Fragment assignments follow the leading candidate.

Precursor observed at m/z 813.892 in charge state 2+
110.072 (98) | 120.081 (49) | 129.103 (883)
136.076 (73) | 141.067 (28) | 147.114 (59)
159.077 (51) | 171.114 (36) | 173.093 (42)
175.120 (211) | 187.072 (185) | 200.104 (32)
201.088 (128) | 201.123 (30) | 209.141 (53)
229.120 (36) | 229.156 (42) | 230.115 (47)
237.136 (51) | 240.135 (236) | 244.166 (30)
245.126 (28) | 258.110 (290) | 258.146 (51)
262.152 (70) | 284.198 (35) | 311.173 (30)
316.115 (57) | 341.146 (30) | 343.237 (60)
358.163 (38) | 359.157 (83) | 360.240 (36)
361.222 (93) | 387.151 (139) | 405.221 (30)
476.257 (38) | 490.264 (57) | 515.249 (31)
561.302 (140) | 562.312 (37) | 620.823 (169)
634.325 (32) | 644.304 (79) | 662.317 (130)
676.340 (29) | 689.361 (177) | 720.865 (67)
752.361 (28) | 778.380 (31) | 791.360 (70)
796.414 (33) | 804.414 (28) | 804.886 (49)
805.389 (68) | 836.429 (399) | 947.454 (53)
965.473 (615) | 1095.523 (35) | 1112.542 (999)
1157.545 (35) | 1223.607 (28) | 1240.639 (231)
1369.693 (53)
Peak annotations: y1 = 175.120; y2 = 262.152; y3 = 361.222; y4 = 490.264; y5 = 561.302; y6 = 689.361; y7 = 836.429; y8 = 965.473; y9 = 1112.542; y10 = 1240.639; y10++ = 620.823; y11 = 1369.693; y12++ = 720.865; y13++ = 778.380; b2 = 187.072; b3 = 258.110; b4 = 387.151; b5 = 515.249; b6 = 662.317; b7 = 791.360; y2-NH3 = 245.126; y8-H2O = 947.454; y9-NH3 = 1095.523; y10-NH3 = 1223.607; y11-H2O++ = 676.340; b6-H2O = 644.304; a2 = 159.077; a3 = 230.115; a4 = 359.157; a6 = 634.325; precursor-H2O++ = 804.886; precursor-NH3++ = 805.389; internal AE-CO = 173.093; internal QA = 200.104; internal AE = 201.088; internal EV-CO = 201.123; internal EV = 229.120; internal EK-H2O = 240.135; internal EK = 258.146; internal DAE = 316.115; immonium F = 120.081
Suggested sequence: ADAEKFEFQAEVSR (99%)
Modified residues: none; Molecular formula: C71H107N19O25; Intensity explained: 75%; Measured neutral mass: 1625.769 Da; Residues whose order the peaks leave open: none

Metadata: Protease for the digest: trypsin. Spectra were acquired by HCD fragmentation.